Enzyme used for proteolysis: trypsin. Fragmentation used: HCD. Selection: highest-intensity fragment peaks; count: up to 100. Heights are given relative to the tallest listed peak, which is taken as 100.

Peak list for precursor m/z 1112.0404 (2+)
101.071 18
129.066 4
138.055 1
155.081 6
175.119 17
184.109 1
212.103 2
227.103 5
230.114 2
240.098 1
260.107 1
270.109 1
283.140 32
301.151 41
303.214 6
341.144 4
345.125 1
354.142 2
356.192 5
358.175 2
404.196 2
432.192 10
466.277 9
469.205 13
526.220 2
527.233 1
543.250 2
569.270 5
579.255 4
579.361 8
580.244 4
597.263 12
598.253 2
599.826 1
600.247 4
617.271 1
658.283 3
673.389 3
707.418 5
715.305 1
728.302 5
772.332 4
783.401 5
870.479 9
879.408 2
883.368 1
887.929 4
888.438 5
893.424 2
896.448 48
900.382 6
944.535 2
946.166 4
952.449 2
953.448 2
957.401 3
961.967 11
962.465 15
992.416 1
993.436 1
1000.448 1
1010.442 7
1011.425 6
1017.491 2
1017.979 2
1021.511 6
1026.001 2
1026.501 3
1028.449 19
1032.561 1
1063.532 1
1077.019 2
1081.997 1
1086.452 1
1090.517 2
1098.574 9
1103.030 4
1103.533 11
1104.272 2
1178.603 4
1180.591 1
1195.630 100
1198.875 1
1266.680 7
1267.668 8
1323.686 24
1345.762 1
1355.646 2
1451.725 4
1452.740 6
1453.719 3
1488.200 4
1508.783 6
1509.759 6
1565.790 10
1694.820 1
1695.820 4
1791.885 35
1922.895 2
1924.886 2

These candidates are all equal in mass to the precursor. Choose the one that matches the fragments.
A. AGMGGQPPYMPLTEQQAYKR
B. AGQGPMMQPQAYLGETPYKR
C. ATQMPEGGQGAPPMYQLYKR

C (ATQMPEGGQGAPPMYQLYKR).

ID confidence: 99%
Marked peaks: y9 at 1195.63, y16++ at 896.45, b3 at 301.15, y16 at 1791.89, b3-H2O at 283.14, y11 at 1323.69, b11 at 1028.45, immonium Q at 101.07, y1 at 175.12, y17++ M+1 at 962.47, int PEGGQ at 469.21, prec-NH3++ at 1103.53, y17++ at 961.97, b4 at 432.19, y14 at 1565.79, y6 at 870.48, y3 at 466.28, y8 at 1098.57, y4 at 579.36, b11-H2O at 1010.44, y10 at 1266.68, b11-NH3 at 1011.43, b2-H2O at 155.08, y13 at 1508.78, y2 at 303.21, b9 at 900.38, y12 M+1 at 1452.74, y5 at 707.42, y16-NH3++ M+1 at 888.44, y14++ at 783.40, int PE at 227.10, y12 at 1451.73, int GA at 129.07, int PEGG at 341.14, b8 at 772.33, y9-NH3 at 1178.60, y16-NH3++ at 887.93, prec-H2O++ at 1103.03, b10 at 957.40, b6 at 658.28, y18++ M+1 at 1026.50, int TQ-H2O at 212.10, y17 at 1922.90, a4 at 404.20, y17-NH3++ at 953.45, int TQ at 230.11, y18++ at 1026.00, y18-NH3++ at 1017.49, int PPMYQ at 617.27, y15 at 1694.82, b9-NH3 at 883.37, a11 at 1000.45, int QM at 260.11, b7 at 715.31